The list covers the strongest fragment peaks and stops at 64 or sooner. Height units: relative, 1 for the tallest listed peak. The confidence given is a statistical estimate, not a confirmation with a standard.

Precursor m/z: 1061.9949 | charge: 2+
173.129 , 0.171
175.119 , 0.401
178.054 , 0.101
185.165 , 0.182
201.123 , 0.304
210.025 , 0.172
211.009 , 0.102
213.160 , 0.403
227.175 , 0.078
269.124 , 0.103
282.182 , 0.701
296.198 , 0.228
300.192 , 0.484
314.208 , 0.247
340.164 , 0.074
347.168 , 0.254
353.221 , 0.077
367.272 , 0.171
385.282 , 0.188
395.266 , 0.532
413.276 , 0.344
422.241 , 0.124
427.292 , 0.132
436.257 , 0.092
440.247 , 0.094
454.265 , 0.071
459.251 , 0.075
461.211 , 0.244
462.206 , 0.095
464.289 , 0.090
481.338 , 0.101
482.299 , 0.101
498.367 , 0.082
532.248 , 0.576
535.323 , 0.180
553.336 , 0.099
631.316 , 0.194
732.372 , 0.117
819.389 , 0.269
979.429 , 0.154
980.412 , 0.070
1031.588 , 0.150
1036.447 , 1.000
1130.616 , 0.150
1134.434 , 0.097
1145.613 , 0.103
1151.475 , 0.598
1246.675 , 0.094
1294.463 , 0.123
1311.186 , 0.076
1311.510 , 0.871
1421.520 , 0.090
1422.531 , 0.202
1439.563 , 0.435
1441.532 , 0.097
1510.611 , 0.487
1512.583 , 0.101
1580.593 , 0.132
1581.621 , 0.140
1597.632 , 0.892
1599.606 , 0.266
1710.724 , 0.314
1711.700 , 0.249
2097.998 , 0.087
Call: VLSILSAQC[+57.0215]N[+0.9840]GC[+57.0215]STVANGDR
Certainty: 0.99
Modified residues: carbamidomethylation on C9, deamidation on N10 and carbamidomethylation on C12; Calculated monoisotopic mass: 2121.9783 Da; Error: -1.4 ppm; Matched intensity: 74%; Bond coverage: 17 of 19; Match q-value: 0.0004; Order taken from the database: V1-L2, G18-D19
Fragment annotation: 173.129 internal LS-CO | 175.119 y1 | 185.165 a2 | 201.123 internal LS | 213.160 b2 | 227.175 internal IL | 282.182 b3-H2O | 296.198 internal LSI-H2O | 300.192 b3 | 314.208 internal LSI | 347.168 y3 | 385.282 a4 | 395.266 b4-H2O | 413.276 b4 | 427.292 internal LSIL | 461.211 y4 | 532.248 y5 | 631.316 y6 | 732.372 y7 | 819.389 y8 | 979.429 y9 | 1036.447 y10 | 1151.475 y11 | 1311.510 y12 | 1422.531 y13-NH3 | 1439.563 y13 | 1510.611 y14 | 1580.593 y15-NH3 | 1597.632 y15 | 1710.724 y16

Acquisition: The protein sample was treated with trypsin for digestion. Spectra were acquired by HCD fragmentation; the instrument was Q Exactive.